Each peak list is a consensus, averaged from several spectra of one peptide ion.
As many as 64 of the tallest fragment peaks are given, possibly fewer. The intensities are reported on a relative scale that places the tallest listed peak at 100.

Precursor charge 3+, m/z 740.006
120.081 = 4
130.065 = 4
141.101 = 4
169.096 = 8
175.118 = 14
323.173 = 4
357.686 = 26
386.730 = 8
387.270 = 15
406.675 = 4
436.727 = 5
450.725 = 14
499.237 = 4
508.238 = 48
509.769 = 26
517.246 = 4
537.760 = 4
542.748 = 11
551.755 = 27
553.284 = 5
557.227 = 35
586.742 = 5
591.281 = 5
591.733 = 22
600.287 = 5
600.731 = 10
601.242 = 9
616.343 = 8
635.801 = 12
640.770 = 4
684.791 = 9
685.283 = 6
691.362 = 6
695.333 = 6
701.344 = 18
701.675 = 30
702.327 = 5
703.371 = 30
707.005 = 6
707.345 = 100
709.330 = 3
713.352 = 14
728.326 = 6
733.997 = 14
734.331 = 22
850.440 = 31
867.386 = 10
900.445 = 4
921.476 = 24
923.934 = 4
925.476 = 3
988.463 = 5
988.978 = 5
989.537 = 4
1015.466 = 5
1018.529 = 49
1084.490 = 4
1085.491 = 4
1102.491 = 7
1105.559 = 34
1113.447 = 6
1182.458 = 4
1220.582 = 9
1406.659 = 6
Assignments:
175.118	y1 +R
387.270	y3 +VI
616.343	y5 +ND
703.371	y6 +S
850.440	y7 +F
921.476	y8 +A
1018.529	y9 +P
509.769	y9²⁺
1105.559	y10 +S
553.284	y10²⁺
1220.582	y11 +D
1406.659	y12 +W
323.173	b4²⁺
406.675	b5²⁺ +S[Phospho]
1113.447	b7 +WD
557.227	b7²⁺
684.791	b10²⁺ +SPA
923.934	y16-H3PO4²⁺
357.686	b5-H3PO4²⁺
900.445	b6-H3PO4
450.725	b6-H3PO4²⁺
1015.466	b7-H3PO4
508.238	b7-H3PO4²⁺
1102.491	b8-H3PO4
1182.458	b8-H2O
551.755	b8-H3PO4²⁺
591.733	b8-H2O²⁺
635.801	b10-H3PO4²⁺
709.330	b11-H3PO4²⁺
867.386	b14-H3PO4²⁺
707.345	precursor-H3PO4³⁺
733.997	precursor-H2O³⁺
734.331	precursor-NH3³⁺
141.101	int PA-CO
169.096	int PA
517.246	int PAFSN
120.081	imm F
685.283	b10²⁺ iso1
Rank 1: [iTRAQ4plex]-ETRNS[Phospho]WDSPAFSNDVIR 0.90; alternatively [iTRAQ4plex]-ET[Phospho]RNSWDSPAFSNDVIR 0.05
The fragments leave the site open.
Formula: C89[13C]3H141N27[15N]O34P
Explained intensity: 78%
Bond coverage: 11 of 16
From protein: IQ motif and SEC7 domain-containing protein 1 (Iqsec1, Q8R0S2)
Location: 506-522
Species: Mus musculus
Order not shown by the fragments: E1-N4, N13-D14, V15-I16

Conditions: Taxonomy: Mus musculus. Fragmentation type: HCD.